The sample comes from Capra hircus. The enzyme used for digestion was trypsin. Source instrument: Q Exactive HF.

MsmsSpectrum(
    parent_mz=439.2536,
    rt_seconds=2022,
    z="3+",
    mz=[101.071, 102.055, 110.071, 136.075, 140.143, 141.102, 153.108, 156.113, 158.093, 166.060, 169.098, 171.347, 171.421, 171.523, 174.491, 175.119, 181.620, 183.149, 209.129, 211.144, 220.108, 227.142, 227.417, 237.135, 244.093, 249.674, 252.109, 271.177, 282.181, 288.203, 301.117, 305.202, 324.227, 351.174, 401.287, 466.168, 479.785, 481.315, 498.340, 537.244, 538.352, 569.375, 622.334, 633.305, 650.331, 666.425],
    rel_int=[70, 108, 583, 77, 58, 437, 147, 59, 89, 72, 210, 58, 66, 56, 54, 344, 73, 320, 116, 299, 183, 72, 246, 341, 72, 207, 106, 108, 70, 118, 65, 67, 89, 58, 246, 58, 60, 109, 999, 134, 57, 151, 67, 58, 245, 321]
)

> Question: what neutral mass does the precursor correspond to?
Take the m/z, subtract 1.00728, multiply what remains by 3, and you get 1314.739 Da.

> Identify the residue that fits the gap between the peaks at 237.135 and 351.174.
Gap of 114.039 observed, consistent with residue mass 114.043 for asparagine (N).

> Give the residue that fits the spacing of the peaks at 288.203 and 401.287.
Gap: 113.084 | Match: leucine or isoleucine (L/I) | Residue mass: 113.084

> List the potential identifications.
- VHNEGLPAPIIR, 99%

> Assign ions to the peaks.
- 175.119: y1 +R
- 288.203: y2 +I
- 401.287: y3 +I
- 498.340: y4 +P
- 249.674: y4^2
- 569.375: y5 +A
- 666.425: y6 +P
- 237.135: b2 +VH
- 351.174: b3 +N
- 537.244: b5 +EG
- 650.331: b6 +L
- 158.093: y1-NH3
- 271.177: y2-NH3
- 481.315: y4-NH3
- 633.305: b6-NH3
- 622.334: a6
- 141.102: int(PA-CO)
- 169.098: int(PA)
- 183.149: int(LP-CO)
- 211.144: int(LP)
- 244.093: int(NE)
- 252.109: int(HN)
- 282.181: int(LPA)
- 324.227: int(PII)
- 102.055: imm E
- 110.071: imm H

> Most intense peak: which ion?
m/z 498.340 is assigned as y4, that is, the last 4 residues (PIIR), charge 1+.

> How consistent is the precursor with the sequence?
m/z calculated: 439.2542. Resulting error: -1.4 ppm.

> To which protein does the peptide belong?
Ig-like domain-containing protein (A0A452EKN2), residues 203 to 214; the same sequence is also encoded elsewhere (other genes: 2).

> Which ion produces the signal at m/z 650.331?
The peak at m/z 650.331 is assigned to b6, which represents the first 6 residues (VHNEGL), charge 1+.